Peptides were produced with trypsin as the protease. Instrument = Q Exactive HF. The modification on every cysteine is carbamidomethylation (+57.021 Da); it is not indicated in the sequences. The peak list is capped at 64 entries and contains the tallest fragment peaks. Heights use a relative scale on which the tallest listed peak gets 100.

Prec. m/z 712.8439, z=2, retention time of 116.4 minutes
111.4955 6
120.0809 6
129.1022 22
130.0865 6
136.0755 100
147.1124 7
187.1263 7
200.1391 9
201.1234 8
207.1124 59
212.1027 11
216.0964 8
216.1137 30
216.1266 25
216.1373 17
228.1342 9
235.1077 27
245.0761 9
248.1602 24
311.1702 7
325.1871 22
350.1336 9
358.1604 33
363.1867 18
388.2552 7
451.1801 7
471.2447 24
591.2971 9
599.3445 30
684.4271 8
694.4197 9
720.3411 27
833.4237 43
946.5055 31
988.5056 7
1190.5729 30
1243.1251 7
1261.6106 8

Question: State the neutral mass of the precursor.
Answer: Computed: 1423.673 Da. Method: (m/z − 1.00728) × 2.

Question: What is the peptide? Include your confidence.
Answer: YADELLEDIDTK
P(correct): 99%

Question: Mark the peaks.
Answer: Y immonium (136.0755) | a2+ (207.1124) | y7+ (833.4237) | int(DEL) (358.1604) | y8+ (946.5055) | y10+ (1190.5729) | b2+ (235.1077) | y6+ (720.3411) | y2+ (248.1602) | int(DELL) (471.2447) | y1-H2O+ (129.1022) | y3+ (363.1867) | b3+ (350.1336) | y5+ (591.2971) | int(DE) (245.0761) | y11+ (1261.6106) | y1+ (147.1124) | y1-NH3+ (130.0865)

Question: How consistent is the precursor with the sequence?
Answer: Calculated m/z: 712.8432; error: +1.0 ppm.

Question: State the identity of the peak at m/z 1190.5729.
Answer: m/z 1190.5729 corresponds to y10+, i.e. the last 10 residues (DELLEDIDTK), charge 1+.

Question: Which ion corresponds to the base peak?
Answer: m/z 136.0755 is labelled Y immonium, which refers to the immonium ion of tyrosine.